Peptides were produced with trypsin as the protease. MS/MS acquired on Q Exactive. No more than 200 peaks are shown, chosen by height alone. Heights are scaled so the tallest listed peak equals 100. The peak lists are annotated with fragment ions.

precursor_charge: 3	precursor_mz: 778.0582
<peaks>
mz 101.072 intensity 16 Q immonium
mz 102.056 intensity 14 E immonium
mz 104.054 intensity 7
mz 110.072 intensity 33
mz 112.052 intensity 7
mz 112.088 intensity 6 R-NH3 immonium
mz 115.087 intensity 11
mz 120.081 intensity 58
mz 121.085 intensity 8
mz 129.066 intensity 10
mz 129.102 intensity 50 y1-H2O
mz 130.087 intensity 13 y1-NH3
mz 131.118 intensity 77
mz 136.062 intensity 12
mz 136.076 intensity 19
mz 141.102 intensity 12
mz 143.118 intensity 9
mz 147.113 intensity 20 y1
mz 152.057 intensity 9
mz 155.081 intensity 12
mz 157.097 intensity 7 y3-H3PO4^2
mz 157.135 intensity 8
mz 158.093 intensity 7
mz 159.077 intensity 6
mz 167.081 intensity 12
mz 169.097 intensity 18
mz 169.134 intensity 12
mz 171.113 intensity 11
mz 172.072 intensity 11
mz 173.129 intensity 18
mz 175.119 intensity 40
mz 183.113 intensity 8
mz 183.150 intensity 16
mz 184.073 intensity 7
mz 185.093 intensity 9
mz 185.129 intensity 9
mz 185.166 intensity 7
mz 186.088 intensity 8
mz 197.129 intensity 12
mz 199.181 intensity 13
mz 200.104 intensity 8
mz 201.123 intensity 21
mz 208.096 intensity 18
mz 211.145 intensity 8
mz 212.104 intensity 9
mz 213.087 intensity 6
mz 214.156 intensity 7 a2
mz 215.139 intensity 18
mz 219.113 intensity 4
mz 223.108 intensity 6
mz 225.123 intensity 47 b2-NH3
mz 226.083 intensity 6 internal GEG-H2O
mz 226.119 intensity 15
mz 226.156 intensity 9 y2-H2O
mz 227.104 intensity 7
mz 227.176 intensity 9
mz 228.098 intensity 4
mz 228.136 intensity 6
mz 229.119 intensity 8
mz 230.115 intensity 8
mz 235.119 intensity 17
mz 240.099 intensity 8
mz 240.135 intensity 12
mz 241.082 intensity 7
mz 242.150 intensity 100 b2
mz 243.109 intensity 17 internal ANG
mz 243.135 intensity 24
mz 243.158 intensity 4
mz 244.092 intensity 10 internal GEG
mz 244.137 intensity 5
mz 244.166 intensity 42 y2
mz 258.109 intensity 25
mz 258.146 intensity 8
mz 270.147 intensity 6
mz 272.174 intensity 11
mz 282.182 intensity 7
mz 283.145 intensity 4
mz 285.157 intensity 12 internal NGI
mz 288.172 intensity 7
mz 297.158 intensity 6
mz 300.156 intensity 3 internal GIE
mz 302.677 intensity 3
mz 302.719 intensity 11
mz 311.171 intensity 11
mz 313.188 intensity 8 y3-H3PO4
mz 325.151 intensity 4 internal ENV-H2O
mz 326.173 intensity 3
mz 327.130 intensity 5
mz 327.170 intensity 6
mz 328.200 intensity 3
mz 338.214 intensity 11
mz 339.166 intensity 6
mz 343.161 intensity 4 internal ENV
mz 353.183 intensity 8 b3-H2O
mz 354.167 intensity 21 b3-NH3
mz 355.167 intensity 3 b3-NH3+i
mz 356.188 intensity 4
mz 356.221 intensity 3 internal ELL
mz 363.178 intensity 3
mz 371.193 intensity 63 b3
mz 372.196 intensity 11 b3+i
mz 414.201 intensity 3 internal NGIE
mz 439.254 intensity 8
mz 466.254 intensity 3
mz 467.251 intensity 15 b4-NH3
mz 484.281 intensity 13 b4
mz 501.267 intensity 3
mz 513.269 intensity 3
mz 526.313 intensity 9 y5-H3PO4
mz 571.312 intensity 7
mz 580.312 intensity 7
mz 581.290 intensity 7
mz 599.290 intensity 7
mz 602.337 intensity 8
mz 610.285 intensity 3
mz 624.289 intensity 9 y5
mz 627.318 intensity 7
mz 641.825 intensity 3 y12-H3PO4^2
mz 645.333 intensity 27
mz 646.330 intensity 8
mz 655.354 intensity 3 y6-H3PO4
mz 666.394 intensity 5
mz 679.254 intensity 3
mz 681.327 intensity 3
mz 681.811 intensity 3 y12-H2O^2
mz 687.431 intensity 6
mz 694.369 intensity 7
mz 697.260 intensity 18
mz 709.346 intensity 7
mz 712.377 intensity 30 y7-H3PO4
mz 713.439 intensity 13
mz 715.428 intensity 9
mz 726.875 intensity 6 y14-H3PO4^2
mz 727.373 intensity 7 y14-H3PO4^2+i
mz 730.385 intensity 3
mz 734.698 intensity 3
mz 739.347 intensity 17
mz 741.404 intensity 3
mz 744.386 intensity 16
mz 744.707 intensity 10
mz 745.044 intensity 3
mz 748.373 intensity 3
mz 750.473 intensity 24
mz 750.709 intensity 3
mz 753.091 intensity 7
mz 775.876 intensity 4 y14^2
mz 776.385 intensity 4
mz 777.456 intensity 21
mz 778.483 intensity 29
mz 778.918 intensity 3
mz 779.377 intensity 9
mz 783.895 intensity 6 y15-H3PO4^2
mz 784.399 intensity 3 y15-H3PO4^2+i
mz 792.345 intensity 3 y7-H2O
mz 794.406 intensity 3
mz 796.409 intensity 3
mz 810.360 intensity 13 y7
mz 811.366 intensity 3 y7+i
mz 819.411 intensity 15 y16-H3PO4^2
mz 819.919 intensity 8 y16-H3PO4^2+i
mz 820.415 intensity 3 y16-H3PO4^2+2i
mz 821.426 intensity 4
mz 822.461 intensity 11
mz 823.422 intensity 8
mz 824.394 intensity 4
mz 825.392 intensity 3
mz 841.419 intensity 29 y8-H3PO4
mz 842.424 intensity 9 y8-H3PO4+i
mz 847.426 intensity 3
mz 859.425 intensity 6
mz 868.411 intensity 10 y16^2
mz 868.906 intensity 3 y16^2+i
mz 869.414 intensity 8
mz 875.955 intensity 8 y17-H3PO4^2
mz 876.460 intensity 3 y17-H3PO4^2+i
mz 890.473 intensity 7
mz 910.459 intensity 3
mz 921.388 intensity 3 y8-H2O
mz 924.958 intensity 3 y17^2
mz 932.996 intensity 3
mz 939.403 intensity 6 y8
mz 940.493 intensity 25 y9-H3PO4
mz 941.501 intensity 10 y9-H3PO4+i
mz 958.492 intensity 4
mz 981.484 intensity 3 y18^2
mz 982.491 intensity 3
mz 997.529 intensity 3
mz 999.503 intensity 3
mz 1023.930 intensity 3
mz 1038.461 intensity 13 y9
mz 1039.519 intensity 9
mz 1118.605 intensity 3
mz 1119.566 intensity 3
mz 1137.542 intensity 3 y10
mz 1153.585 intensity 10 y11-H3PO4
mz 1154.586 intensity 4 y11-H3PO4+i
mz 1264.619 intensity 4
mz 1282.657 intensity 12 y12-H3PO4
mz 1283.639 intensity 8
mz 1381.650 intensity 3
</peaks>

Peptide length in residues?
The peptide has 21 residues.

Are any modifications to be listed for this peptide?
Yes. To report: phosphorylation on S19.

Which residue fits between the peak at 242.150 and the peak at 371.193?
The spacing of 129.043 matches glutamate (E), whose residue mass is 129.043.

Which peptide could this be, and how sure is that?
  LQELLANGIENVVEGEGRS(+79.97)PK | 0.99

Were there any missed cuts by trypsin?
1, after R18.

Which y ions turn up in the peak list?
y1, y2, y5, y7, y8, y9, y10, y14, y16, y17 and y18.

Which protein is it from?
SET-3 (set-3, Q7SDP1), residues 940 to 960.